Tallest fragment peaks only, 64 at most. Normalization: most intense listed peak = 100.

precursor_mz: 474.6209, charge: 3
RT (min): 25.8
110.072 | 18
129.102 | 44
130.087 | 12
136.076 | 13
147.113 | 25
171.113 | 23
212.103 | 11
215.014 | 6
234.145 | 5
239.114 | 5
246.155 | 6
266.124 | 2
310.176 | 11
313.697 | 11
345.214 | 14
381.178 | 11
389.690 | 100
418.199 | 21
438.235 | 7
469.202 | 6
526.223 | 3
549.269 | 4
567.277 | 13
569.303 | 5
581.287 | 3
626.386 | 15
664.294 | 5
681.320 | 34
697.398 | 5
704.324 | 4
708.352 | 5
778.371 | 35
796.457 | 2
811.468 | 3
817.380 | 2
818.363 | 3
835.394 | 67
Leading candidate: KPQNTKVPALPTK
Probability correct: 90%
Molecular formula: C64H112N18O18
Monoisotopic mass: 1420.8402 Da
Mass error: +0.5 ppm
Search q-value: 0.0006
Protein match: G2/mitotic-specific cyclin-B2 (Ccnb2, P30276)
Residues: 52-64
Peak identities:
110.072 | 18 [unknown]
129.102 | 44 [y1-H2O]
130.087 | 12 [y1-NH3]
136.076 | 13 [unknown]
147.113 | 25 [y1]
171.113 | 23 [unknown]
212.103 | 11 [unknown]
215.014 | 6 [unknown]
234.145 | 5 [unknown]
239.114 | 5 [unknown]
246.155 | 6 [unknown]
266.124 | 2 [unknown]
310.176 | 11 [unknown]
313.697 | 11 [y6++]
345.214 | 14 [y3]
381.178 | 11 [unknown]
389.690 | 100 [unknown]
418.199 | 21 [unknown]
438.235 | 7 [unknown]
469.202 | 6 [unknown]
526.223 | 3 [unknown]
549.269 | 4 [unknown]
567.277 | 13 [unknown]
569.303 | 5 [b5]
581.287 | 3 [unknown]
626.386 | 15 [y6]
664.294 | 5 [unknown]
681.320 | 34 [unknown]
697.398 | 5 [b6]
704.324 | 4 [unknown]
708.352 | 5 [unknown]
778.371 | 35 [unknown]
796.457 | 2 [unknown]
811.468 | 3 [unknown]
817.380 | 2 [unknown]
818.363 | 3 [unknown]
835.394 | 67 [unknown]

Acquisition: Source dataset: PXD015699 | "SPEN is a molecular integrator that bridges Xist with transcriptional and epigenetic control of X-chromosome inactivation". Organism of origin: Mus musculus. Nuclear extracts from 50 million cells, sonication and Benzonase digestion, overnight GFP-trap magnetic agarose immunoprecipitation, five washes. Sample conditions: material: nuclear extract; extract: GFP-trap immunoprecipitate. Cleavage enzyme: trypsin. Acquired on Q Exactive HF-X with HCD.